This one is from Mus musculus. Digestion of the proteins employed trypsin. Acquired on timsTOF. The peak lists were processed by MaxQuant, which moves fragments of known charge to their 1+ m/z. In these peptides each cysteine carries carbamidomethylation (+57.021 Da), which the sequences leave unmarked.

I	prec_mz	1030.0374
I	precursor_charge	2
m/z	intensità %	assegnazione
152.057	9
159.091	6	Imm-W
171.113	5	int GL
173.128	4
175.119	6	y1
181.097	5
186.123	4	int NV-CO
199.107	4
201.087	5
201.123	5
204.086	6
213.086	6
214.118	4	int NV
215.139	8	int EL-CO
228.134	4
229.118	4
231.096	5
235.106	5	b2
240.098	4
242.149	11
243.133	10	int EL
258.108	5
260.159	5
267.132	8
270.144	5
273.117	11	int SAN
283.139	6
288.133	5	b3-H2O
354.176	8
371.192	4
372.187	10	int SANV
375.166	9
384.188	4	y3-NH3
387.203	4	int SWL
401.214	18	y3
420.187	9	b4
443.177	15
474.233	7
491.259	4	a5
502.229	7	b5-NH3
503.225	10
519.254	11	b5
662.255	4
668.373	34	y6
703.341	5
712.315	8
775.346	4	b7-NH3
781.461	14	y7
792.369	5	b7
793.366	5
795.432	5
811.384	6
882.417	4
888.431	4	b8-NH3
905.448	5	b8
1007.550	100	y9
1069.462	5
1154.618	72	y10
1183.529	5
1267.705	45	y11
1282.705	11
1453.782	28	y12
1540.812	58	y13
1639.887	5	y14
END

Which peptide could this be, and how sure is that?
FSANVSWLFPELPGLPER
Assignment confidence: high, 99%

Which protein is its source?
Putative hydroxypyruvate isomerase (Hyi, Q8R1F5), residues 6 to 23.

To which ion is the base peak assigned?
m/z: 1007.550 | Ion: y9 | Description: the last 9 residues (PELPGLPER), charge 1+

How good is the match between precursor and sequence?
The m/z calculates to 1030.0360, so the error is +1.4 ppm.